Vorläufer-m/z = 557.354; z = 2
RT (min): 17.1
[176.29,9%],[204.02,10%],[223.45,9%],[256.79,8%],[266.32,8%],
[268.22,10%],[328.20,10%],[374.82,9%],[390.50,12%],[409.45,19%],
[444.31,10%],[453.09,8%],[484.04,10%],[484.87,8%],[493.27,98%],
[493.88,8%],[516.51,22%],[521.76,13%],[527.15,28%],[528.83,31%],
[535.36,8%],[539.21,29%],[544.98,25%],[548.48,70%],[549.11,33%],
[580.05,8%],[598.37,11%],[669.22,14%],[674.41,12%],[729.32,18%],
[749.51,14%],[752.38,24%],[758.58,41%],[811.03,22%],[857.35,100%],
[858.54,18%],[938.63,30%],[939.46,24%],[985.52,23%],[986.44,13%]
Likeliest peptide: KKVLEVIER
Match probability: 99%
Modified residues: none; Theoretical neutral mass: 1112.6917 Da; Intensity explained: 46%; Backbone bonds with an ion: 4 of 8; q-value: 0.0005; Protein match: Catabolite control protein A (C8U37_109115, A0A2T5IKK2); Location: 38-46; Organism: Trichococcus patagoniensis; Neutral mass: 1112.693 Da; Stretches of unproven order: L4-E5, V6-R9
Matched peaks: y7 at 857.35, y8(2+) at 493.27, precursor-H2O(2+) at 548.48, y6 at 758.58, y8 at 985.52, y4 at 516.51, y7 M+1 at 858.54, y8 M+1 at 986.44, b5 at 598.37, a3 at 328.20

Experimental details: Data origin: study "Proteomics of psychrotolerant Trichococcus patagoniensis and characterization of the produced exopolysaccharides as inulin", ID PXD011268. Derived from Trichococcus patagoniensis. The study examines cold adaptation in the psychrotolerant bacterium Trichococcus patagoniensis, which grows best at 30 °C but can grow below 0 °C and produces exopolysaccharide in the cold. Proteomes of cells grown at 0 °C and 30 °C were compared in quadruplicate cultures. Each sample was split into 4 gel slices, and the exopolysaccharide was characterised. Proteolysis was carried out with trypsin. The measurements used LTQ Orbitrap as the mass spectrometer and CID for fragmentation. Low-resolution MS/MS; allow 0.5 m/z on fragment masses.